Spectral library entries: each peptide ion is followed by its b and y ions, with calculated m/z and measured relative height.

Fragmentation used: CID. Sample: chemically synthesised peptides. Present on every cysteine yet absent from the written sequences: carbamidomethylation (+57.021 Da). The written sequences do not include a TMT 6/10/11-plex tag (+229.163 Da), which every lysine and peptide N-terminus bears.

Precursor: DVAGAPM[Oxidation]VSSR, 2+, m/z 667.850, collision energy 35
Mz = 643.361 | rel_int = 1000 | ion = b5
Mz = 345.197 | rel_int = 710 | ion = b1
Mz = 444.266 | rel_int = 440 | ion = b2
Mz = 891.435 | rel_int = 420 | ion = y9
Mz = 990.504 | rel_int = 420 | ion = y10
Mz = 515.303 | rel_int = 390 | ion = b3
Mz = 820.398 | rel_int = 360 | ion = y8
Mz = 692.340 | rel_int = 270 | ion = y6
Mz = 572.324 | rel_int = 260 | ion = b4
Mz = 887.449 | rel_int = 150 | ion = b7
Mz = 448.251 | rel_int = 140 | ion = y4
Mz = 763.377 | rel_int = 110 | ion = y7
Mz = 986.518 | rel_int = 110 | ion = b8
Mz = 346.673 | rel_int = 90 | ion = y6^2
Mz = 262.151 | rel_int = 40 | ion = y2
Mz = 298.147 | rel_int = 40 | ion = y5^2
Mz = 1073.550 | rel_int = 40 | ion = b9
Mz = 1160.582 | rel_int = 40 | ion = b10
Mz = 349.183 | rel_int = 30 | ion = y3
Mz = 595.287 | rel_int = 30 | ion = y5
Mz = 740.414 | rel_int = 30 | ion = b6
Mz = 446.221 | rel_int = 20 | ion = y9^2

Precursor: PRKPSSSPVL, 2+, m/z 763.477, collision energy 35
Mz = 697.930 | rel_int = 1000 | ion = b9^2
Mz = 599.869 | rel_int = 300 | ion = b7^2
Mz = 648.395 | rel_int = 160 | ion = b8^2
Mz = 686.372 | rel_int = 160 | ion = y7
Mz = 556.353 | rel_int = 80 | ion = b6^2
Mz = 1198.731 | rel_int = 70 | ion = b7
Mz = 512.837 | rel_int = 60 | ion = b5^2
Mz = 840.582 | rel_int = 60 | ion = b3
Mz = 1043.630 | rel_int = 50 | ion = y8
Mz = 483.324 | rel_int = 40 | ion = b2
Mz = 1199.731 | rel_int = 40 | ion = y9
Mz = 328.223 | rel_int = 30 | ion = y3
Mz = 522.319 | rel_int = 30 | ion = y8^2
Mz = 1024.667 | rel_int = 20 | ion = b5
Mz = 1111.699 | rel_int = 20 | ion = b6
Mz = 589.319 | rel_int = 10 | ion = y6
Mz = 1295.784 | rel_int = 10 | ion = b8

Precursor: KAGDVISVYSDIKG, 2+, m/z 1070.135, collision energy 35
Mz = 830.514 | rel_int = 1000 | ion = b4
Mz = 1032.619 | rel_int = 830 | ion = b13^2
Mz = 1593.889 | rel_int = 680 | ion = b11
Mz = 1309.756 | rel_int = 560 | ion = y10
Mz = 546.381 | rel_int = 550 | ion = y3
Mz = 911.504 | rel_int = 280 | ion = y6
Mz = 1042.666 | rel_int = 280 | ion = b6
Mz = 1210.688 | rel_int = 250 | ion = y9
Mz = 587.428 | rel_int = 240 | ion = b1
Mz = 929.582 | rel_int = 220 | ion = b5
Mz = 1097.604 | rel_int = 220 | ion = y8
Mz = 797.448 | rel_int = 200 | ion = b11^2
Mz = 1010.572 | rel_int = 190 | ion = y7
Mz = 1552.842 | rel_int = 170 | ion = y13
Mz = 1228.767 | rel_int = 150 | ion = b8
Mz = 433.297 | rel_int = 140 | ion = y2
Mz = 748.440 | rel_int = 140 | ion = y5
Mz = 1391.830 | rel_int = 120 | ion = b9
Mz = 1481.805 | rel_int = 110 | ion = y12
Mz = 1706.973 | rel_int = 100 | ion = b12
Mz = 658.465 | rel_int = 80 | ion = b2
Mz = 661.408 | rel_int = 70 | ion = y4
Mz = 1129.698 | rel_int = 70 | ion = b7
Mz = 715.487 | rel_int = 50 | ion = b3
Mz = 1478.862 | rel_int = 50 | ion = b10
Mz = 605.848 | rel_int = 30 | ion = y9^2
Mz = 614.887 | rel_int = 30 | ion = b8^2
Mz = 739.935 | rel_int = 30 | ion = b10^2
Mz = 1424.783 | rel_int = 30 | ion = y11
Mz = 565.353 | rel_int = 20 | ion = b7^2
Mz = 696.419 | rel_int = 20 | ion = b9^2
Mz = 776.925 | rel_int = 20 | ion = y13^2
Mz = 853.990 | rel_int = 20 | ion = b12^2